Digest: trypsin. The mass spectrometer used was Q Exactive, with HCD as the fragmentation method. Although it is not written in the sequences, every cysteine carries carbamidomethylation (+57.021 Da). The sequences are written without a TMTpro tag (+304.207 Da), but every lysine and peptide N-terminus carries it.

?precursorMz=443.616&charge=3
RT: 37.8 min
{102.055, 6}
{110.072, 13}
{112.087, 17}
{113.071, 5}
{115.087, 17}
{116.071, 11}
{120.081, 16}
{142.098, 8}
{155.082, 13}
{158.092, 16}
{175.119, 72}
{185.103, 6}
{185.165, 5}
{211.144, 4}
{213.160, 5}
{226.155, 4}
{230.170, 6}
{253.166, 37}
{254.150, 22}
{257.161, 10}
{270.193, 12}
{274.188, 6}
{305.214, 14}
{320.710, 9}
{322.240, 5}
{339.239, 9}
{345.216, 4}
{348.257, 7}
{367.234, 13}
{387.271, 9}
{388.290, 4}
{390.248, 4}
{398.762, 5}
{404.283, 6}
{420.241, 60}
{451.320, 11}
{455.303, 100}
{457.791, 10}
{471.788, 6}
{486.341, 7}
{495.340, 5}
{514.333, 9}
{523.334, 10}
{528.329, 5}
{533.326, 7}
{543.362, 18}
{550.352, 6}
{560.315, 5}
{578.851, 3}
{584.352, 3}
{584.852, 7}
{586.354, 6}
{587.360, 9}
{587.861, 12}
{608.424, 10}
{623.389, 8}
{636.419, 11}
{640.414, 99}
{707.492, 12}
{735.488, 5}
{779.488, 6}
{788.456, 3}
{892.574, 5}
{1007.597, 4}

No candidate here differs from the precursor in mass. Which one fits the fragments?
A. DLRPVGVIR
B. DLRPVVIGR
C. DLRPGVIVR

Option C. Ion matches (b and y): 11 for A, 9 for B and 14 for C.

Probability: 99%
Fragment ions:
y1: 175.119
y2: 274.188
y3: 387.271
y4: 486.341
y5: 543.362
y6: 640.414
y6++: 320.710
y7++: 398.762
y8++: 455.303
b1: 420.241
b2: 533.326
b3++: 345.216
b6++: 471.788
b7++: 528.329
y1-NH3: 158.092
y2-NH3: 257.161
y6-NH3: 623.389
y7-NH3: 779.488
y7-NH3++: 390.248
y8-NH3: 892.574
int(PG): 155.082
int(VI-CO): 185.165
int(VI): 213.160
int(PGV): 254.150
int(LR): 270.193
int(PGVI): 367.234
immonium R-NH3: 112.087
whole tag: 305.214